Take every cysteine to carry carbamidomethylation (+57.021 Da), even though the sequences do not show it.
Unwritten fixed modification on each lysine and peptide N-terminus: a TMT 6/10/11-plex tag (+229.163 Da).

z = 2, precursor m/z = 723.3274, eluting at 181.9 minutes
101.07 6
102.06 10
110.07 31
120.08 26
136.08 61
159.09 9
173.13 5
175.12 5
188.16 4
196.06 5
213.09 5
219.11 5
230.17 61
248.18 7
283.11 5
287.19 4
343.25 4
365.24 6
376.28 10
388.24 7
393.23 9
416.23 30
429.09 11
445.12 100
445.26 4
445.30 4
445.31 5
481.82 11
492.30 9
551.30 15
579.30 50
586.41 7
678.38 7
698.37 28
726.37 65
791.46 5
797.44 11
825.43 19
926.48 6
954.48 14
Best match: GEYFVEM[+15.9949]YY
Probability correct: 0.99
Modified residues: oxidation on M7; Chemical formula: C66[13C]4H93N10[15N]O20S; Theoretical neutral mass: 1444.6424 Da; Precursor mass error: -1.5 ppm; Explained intensity: 59%; Bond coverage: 6 of 8; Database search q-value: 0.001; Organism: Homo sapiens; Specificity: one end was not made by the enzyme
Peak annotations: {"287.19": "b1 +G", "416.23": "b2 +E", "579.30": "b3 +Y", "726.37": "b4 +F", "825.43": "b5 +V", "954.48": "b6 +E", "388.24": "a2", "551.30": "a3", "698.37": "a4", "797.44": "a5", "926.48": "a6", "102.06": "imm(E)", "120.08": "imm(F)", "136.08": "imm(Y)", "230.17": "tag ion"}

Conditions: The biological source of the sample is Homo sapiens. The peptides come from proteins digested with trypsin. The spectra come from LTQ Orbitrap Velos, and fragmentation was by HCD.